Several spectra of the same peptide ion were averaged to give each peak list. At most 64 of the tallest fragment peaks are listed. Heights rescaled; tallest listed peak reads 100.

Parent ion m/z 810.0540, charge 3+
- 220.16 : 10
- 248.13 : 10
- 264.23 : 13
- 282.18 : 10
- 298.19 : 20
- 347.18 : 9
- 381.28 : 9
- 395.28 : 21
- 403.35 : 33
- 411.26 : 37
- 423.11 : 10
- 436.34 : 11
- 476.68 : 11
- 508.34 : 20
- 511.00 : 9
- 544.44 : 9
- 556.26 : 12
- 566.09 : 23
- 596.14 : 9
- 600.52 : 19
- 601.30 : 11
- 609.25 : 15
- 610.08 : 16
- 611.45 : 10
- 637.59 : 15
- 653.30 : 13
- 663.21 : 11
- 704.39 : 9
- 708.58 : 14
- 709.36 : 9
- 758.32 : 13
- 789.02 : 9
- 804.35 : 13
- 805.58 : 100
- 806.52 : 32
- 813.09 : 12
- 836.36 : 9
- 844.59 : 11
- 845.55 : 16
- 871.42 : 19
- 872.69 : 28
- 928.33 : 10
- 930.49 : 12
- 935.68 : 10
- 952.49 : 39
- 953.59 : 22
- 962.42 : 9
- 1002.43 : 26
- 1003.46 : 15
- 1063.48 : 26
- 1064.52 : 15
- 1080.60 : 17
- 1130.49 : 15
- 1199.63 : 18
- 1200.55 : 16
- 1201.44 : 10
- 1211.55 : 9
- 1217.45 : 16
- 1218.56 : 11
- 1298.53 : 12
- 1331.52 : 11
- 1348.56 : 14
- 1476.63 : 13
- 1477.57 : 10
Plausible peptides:
  C[Carbamidomethyl]SMIEHIMQSMQFPAEL[Label:13C(6)]IEK (prob. 99%)
Mods: carbamidomethylation on C1 and a heavy SILAC label on L17; Elemental formula: C98[13C]6H168N26O32S4; Theoretical neutral mass: 2427.1402 Da; Cleavages seen: 11 of 19; Protein: Negative modulator of initiation of replication (seqA, P0AFY8); Position in protein: 157-176; Organism: Escherichia coli
Annotation:
| m/z | ion |
|---|---|
| 805.58 | y7 |
| 952.49 | y8 |
| 403.35 | y7^2+ |
| 806.52 | y7 iso1 |
| 1002.43 | b8 |
| 953.59 | y8 iso1 |
| 508.34 | y4 |
| 871.42 | b7 |
| 1080.60 | y9 |
| 1217.45 | b10 |
| 1003.46 | b8 iso1 |
| 1130.49 | b9 |
| 609.25 | b10^2+ |
| 708.58 | y6 |
| 1348.56 | b11 |
| 758.32 | b6 |
| 1476.63 | b12 |
| 1218.56 | b10 iso1 |
| 436.34 | b7^2+ |
| 220.16 | a2 |
| 248.13 | b2 |
| 1477.57 | b12 iso1 |
| 1211.55 | y10 |

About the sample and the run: The sample derives from Escherichia coli. The method of fragmentation was HCD. The fragment scans are low resolution (about ±0.5 m/z).